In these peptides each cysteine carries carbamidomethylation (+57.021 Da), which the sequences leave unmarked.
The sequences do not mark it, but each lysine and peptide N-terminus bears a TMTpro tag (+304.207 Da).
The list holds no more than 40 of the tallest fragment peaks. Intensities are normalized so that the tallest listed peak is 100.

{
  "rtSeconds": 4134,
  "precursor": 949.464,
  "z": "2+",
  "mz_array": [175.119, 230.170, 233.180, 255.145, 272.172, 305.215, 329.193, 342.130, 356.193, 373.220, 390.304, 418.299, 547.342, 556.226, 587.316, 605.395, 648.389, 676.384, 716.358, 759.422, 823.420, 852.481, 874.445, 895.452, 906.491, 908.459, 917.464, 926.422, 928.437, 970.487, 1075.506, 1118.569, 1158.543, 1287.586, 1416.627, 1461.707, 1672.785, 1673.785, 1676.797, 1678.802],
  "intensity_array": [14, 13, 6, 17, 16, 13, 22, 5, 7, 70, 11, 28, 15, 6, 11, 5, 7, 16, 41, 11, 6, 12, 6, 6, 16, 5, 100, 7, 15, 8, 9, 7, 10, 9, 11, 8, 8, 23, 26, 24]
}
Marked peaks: 175.119 [y1+ +R], 272.172 [y2+ +P], 373.220 [y3+ +T], 587.316 [y5+ +VD], 716.358 [y6+ +E], 928.437 [y8+ +PD], 1075.506 [y9+ +F], 418.299 [b1+ +L], 547.342 [b2+ +E], 676.384 [b3+ +E], 823.420 [b4+ +M(+15.99)], 970.487 [b5+ +F], 255.145 [y2-NH3+], 356.193 [y3-NH3+], 1158.543 [y10-CH4SO+], 1287.586 [y11-CH4SO+], 1416.627 [y12-CH4SO+], 759.422 [b4-CH4SO+], 906.491 [b5-CH4SO+], 1118.569 [b7-CH4SO+], 1461.707 [b10-CH4SO+], 390.304 [a1+], 648.389 [a3+], 917.464 [prec-CH4SO++], 342.130 [internal PDE], 556.226 [internal PDEVD], 305.215 [cleaved tag]
Possible identities:
- LEEM(+15.99)FPDEVDTPR (0.99)
Modifications: oxidation on M4
Molecular formula: C76[13C]7H129N17[15N]2O29S
Theoretical neutral mass: 1896.9100 Da
Backbone bonds with an ion: 10 of 12
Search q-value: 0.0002
Source protein: Pre-rRNA-processing protein TSR1 homolog (TSR1, Q2NL82)
Species: Homo sapiens
Observed mass: 1896.913 Da

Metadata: The digesting enzyme was trypsin. Ion dissociation was performed by HCD.